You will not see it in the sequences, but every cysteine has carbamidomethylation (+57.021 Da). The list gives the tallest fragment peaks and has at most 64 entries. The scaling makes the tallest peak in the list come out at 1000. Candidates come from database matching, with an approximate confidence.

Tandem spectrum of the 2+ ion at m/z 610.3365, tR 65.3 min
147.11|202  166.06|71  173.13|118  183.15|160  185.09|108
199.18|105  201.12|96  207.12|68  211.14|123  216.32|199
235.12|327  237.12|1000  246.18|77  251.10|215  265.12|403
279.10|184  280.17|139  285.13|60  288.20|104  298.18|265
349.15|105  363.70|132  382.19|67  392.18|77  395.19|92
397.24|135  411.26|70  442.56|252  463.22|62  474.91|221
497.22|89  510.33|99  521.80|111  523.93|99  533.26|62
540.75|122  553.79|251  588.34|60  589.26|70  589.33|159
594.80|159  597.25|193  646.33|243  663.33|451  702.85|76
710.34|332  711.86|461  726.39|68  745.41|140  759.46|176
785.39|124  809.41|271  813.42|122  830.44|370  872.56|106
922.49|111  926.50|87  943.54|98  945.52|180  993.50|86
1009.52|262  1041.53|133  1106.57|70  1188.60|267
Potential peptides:
#1 LPSLVLSDTM(ox)K (prob. 0.99)
Modified residues: oxidation on M10 | Molecular formula: C53H94N12O18S | Calculated monoisotopic mass: 1218.6530 Da | Intensity explained: 29% | Cleavages seen: 8 of 10 | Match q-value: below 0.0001 | Protein match: CCDC117 protein (CCDC117, A7Z058) | Location: 171-181 | Protein's organism: Bos taurus | Neutral mass: 1218.658 Da
Interpreted peaks: 147.11 is y1 +K, 395.19 is y3 +TM(ox), 597.25 is y5 +SD, 710.34 is y6 +L, 809.41 is y7 +V, 922.49 is y8 +L, 1009.52 is y9 +S, 1106.57 is y10 +P, 553.79 is y10++, 211.14 is b2 +LP, 298.18 is b3 +S, 411.26 is b4 +L, 510.33 is b5 +V, 533.26 is y5-CH4SO, 745.41 is y7-CH4SO, 945.52 is y9-CH4SO, 280.17 is b3-H2O, 183.15 is a2, 397.24 is int(PSLV)

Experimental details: Taxonomy: Bos taurus. Sample details: material: testes parenchyma. For digestion, trypsin was used. Spectra from Q Exactive, fragmentation method HCD.